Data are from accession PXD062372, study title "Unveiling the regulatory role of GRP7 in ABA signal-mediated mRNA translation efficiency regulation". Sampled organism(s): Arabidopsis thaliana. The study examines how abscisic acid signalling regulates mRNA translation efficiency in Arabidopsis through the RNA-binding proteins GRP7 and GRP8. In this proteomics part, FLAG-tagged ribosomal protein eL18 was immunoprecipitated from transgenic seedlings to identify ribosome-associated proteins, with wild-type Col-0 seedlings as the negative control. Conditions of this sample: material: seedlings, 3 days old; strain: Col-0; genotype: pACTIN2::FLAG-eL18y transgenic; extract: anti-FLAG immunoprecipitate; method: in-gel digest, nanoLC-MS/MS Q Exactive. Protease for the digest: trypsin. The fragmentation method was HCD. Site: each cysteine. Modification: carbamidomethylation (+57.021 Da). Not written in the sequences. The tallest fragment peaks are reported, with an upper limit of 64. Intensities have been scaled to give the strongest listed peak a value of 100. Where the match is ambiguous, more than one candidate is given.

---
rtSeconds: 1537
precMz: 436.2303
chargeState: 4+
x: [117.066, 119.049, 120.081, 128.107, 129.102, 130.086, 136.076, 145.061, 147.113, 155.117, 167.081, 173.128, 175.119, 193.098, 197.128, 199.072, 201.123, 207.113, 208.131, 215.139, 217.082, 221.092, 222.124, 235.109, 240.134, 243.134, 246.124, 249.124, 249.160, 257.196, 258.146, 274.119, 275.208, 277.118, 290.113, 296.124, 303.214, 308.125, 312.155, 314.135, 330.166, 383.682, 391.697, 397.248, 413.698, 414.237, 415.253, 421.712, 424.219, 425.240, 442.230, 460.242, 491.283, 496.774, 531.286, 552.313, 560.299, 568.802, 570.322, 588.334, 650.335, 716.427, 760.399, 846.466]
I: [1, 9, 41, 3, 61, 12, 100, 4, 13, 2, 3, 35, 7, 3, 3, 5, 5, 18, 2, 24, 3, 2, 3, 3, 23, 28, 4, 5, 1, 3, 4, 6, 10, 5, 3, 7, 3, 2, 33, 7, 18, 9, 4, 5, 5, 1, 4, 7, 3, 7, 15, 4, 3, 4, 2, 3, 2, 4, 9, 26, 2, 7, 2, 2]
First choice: LESIYGSFEKPSEKK
Estimated confidence: very high, 99%
Not ruled out: none
Modified residues: none | Molecular formula: C79H124N18O26 | Theoretical neutral mass: 1740.8934 Da | Mass error: -0.8 ppm | Bonds covered: 10 of 14 | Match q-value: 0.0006
What each peak is:
* 117.066 = int. GS-CO
* 120.081 = imm. F
* 129.102 = y1-H2O
* 130.086 = y1-NH3
* 136.076 = imm. Y
* 145.061 = int. GS
* 147.113 = y1
* 173.128 = int. SI-CO
* 193.098 = int. YG-CO
* 199.072 = int. ES-H2O
* 201.123 = int. SI
* 207.113 = int. SF-CO
* 215.139 = a2
* 217.082 = int. ES
* 221.092 = int. YG
* 235.109 = int. SF
* 240.134 = int. EK-H2O
* 243.134 = b2
* 249.124 = int. FE-CO
* 257.196 = y2-H2O
* 258.146 = int. EK
* 275.208 = y2
* 277.118 = int. FE
* 290.113 = int. YGS-H2O
* 296.124 = int. PSE-H2O
* 308.125 = int. YGS
* 312.155 = b3-H2O
* 314.135 = int. PSE
* 330.166 = b3
* 414.237 = y7-H2O 2+
* 425.240 = b4-H2O
* 442.230 = int. EKPS
* 491.283 = y4
* 496.774 = y8 2+
* 531.286 = y9-H2O 2+
* 568.802 = y10 2+
* 570.322 = y5-H2O
* 588.334 = y5
* 650.335 = y11 2+
* 716.427 = y6